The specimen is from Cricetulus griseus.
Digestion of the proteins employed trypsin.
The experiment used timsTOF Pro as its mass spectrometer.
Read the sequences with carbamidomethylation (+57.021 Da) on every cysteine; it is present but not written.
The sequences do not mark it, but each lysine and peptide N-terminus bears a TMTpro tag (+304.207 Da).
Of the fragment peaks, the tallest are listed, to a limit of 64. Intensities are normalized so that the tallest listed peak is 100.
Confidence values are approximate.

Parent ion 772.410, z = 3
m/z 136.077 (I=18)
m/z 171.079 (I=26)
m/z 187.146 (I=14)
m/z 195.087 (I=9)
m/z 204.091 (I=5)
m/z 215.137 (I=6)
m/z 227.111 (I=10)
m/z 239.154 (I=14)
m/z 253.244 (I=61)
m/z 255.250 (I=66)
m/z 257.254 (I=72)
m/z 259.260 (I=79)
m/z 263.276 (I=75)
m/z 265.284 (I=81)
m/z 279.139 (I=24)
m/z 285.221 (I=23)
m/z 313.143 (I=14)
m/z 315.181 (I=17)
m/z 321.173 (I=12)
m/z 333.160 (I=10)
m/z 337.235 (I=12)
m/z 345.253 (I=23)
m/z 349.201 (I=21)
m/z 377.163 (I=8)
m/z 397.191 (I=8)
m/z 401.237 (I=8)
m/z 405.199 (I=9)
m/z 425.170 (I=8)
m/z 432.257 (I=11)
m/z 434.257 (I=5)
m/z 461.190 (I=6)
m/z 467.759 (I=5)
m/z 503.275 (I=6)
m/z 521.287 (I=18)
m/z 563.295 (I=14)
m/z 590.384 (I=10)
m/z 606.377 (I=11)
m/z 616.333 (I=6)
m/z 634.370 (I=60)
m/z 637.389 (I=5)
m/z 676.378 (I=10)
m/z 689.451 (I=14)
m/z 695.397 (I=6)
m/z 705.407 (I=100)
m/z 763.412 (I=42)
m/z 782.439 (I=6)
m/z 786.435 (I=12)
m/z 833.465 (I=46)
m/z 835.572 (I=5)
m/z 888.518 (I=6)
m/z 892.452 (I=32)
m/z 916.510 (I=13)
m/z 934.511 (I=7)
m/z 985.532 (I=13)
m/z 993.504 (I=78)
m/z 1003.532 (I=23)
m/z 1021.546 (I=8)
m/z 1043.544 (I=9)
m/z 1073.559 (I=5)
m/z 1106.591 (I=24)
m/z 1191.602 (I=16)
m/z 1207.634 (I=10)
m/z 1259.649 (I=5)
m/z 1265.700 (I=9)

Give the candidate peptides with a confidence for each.
ESLAQTSSTITESLMGISR
How sure: 0.99
Also possible: none

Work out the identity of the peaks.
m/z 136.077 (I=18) [unknown]
m/z 171.079 (I=26) [unknown]
m/z 187.146 (I=14) [unknown]
m/z 195.087 (I=9) [unknown]
m/z 204.091 (I=5) [unknown]
m/z 215.137 (I=6) [unknown]
m/z 227.111 (I=10) [unknown]
m/z 239.154 (I=14) [unknown]
m/z 253.244 (I=61) [unknown]
m/z 255.250 (I=66) [unknown]
m/z 257.254 (I=72) [unknown]
m/z 259.260 (I=79) [unknown]
m/z 263.276 (I=75) [unknown]
m/z 265.284 (I=81) [unknown]
m/z 279.139 (I=24) [unknown]
m/z 285.221 (I=23) [unknown]
m/z 313.143 (I=14) [unknown]
m/z 315.181 (I=17) [unknown]
m/z 321.173 (I=12) [unknown]
m/z 333.160 (I=10) [unknown]
m/z 337.235 (I=12) [unknown]
m/z 345.253 (I=23) [unknown]
m/z 349.201 (I=21) [unknown]
m/z 377.163 (I=8) [TSST internal]
m/z 397.191 (I=8) [unknown]
m/z 401.237 (I=8) [unknown]
m/z 405.199 (I=9) [unknown]
m/z 425.170 (I=8) [unknown]
m/z 432.257 (I=11) [y4]
m/z 434.257 (I=5) [b1]
m/z 461.190 (I=6) [unknown]
m/z 467.759 (I=5) [unknown]
m/z 503.275 (I=6) [b2-H2O]
m/z 521.287 (I=18) [b2]
m/z 563.295 (I=14) [y5]
m/z 590.384 (I=10) [unknown]
m/z 606.377 (I=11) [a3]
m/z 616.333 (I=6) [unknown]
m/z 634.370 (I=60) [b3]
m/z 637.389 (I=5) [unknown]
m/z 676.378 (I=10) [y6]
m/z 689.451 (I=14) [unknown]
m/z 695.397 (I=6) [unknown]
m/z 705.407 (I=100) [b4]
m/z 763.412 (I=42) [y7]
m/z 782.439 (I=6) [unknown]
m/z 786.435 (I=12) [unknown]
m/z 833.465 (I=46) [b5]
m/z 835.572 (I=5) [unknown]
m/z 888.518 (I=6) [unknown]
m/z 892.452 (I=32) [y8]
m/z 916.510 (I=13) [b6-H2O]
m/z 934.511 (I=7) [b6]
m/z 985.532 (I=13) [unknown]
m/z 993.504 (I=78) [y9]
m/z 1003.532 (I=23) [b7-H2O]
m/z 1021.546 (I=8) [b7]
m/z 1043.544 (I=9) [unknown]
m/z 1073.559 (I=5) [unknown]
m/z 1106.591 (I=24) [y10]
m/z 1191.602 (I=16) [unknown]
m/z 1207.634 (I=10) [y11]
m/z 1259.649 (I=5) [unknown]
m/z 1265.700 (I=9) [unknown]

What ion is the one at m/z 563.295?
The identity of the m/z 563.295 peak is y5: the last 5 residues (MGISR), charge 1+.

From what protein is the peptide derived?
BCL2/adenovirus E1B interacting protein 1 (Bnip1, G3H9Q4), residues 129 to 147.

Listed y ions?
y4, y5, y6, y7, y8, y9, y10 and y11.